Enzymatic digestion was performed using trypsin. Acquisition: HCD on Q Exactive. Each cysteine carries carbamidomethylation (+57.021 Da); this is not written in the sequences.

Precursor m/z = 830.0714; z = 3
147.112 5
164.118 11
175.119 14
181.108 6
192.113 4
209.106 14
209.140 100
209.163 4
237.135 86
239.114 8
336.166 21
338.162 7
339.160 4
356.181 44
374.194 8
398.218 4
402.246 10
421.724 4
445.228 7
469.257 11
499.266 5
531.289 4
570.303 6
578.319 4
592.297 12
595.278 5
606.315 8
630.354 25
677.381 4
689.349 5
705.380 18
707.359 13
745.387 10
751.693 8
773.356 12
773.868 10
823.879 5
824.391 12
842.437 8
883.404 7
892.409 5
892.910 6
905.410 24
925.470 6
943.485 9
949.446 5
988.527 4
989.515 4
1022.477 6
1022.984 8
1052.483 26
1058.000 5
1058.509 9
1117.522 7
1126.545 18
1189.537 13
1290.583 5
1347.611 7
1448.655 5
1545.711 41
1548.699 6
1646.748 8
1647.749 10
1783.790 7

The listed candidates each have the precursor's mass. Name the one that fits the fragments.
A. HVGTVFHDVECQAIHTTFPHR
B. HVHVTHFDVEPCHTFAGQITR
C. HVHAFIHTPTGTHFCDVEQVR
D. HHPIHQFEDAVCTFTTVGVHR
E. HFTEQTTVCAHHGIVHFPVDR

C fits best.

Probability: 99%
Fragment annotation:
175.119 → y1
209.140 → a2
237.135 → b2
239.114 → internal-HT
336.166 → internal-HTP
356.181 → b3-H2O
374.194 → b3
398.218 → internal-FIH
402.246 → y3
421.724 → b7²⁺
445.228 → b4
469.257 → internal-HAFI
499.266 → internal-FIHT
531.289 → y4
592.297 → b5
595.278 → y9²⁺
630.354 → y5
677.381 → a6
705.380 → b6
745.387 → y6
773.356 → y13²⁺
823.879 → y14²⁺
824.391 → p-NH3³⁺
842.437 → b7
883.404 → y15-H2O²⁺
892.409 → y15²⁺
892.910 → y15²⁺ 13C
905.410 → y7
925.470 → b8-H2O
943.485 → b8
1022.477 → y17²⁺
1022.984 → y17²⁺ 13C
1052.483 → y8
1058.000 → y18²⁺
1058.509 → y18²⁺ 13C
1117.522 → y19-H2O²⁺
1126.545 → y19²⁺
1189.537 → y9
1290.583 → y10
1347.611 → y11
1448.655 → y12
1545.711 → y13
1646.748 → y14
1647.749 → y14 13C
1783.790 → y15